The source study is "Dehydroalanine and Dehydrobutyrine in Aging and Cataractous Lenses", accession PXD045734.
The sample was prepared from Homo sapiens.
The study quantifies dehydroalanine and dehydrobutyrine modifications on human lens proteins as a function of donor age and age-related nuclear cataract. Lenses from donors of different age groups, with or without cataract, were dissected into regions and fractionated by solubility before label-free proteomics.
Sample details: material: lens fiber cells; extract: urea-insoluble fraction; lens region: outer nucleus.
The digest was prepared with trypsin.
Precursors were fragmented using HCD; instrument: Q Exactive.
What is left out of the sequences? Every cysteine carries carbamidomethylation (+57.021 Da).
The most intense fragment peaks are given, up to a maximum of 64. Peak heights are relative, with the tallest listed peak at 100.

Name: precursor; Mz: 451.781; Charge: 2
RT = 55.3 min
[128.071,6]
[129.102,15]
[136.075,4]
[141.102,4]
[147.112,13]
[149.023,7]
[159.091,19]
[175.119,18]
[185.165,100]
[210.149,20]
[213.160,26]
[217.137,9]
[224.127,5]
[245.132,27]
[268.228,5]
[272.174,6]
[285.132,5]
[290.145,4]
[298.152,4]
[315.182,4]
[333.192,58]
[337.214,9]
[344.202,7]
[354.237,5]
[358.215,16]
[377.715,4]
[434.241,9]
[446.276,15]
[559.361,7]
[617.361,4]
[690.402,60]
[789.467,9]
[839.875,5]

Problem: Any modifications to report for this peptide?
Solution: No modification to report.

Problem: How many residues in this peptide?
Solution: It contains 7 residues.

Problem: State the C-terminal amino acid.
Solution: Lysine, written K.

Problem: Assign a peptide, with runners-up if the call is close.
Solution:
* LVMLIWK | 0.99

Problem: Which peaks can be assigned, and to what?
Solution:
129.102 → y1-H2O
147.112 → y1
159.091 → Imm-W
185.165 → a2
213.160 → b2
217.137 → internal ML-CO
245.132 → internal ML
315.182 → y2-H2O
333.192 → y2
344.202 → b3
358.215 → internal MLI
446.276 → y3
559.361 → y4
690.402 → y5
789.467 → y6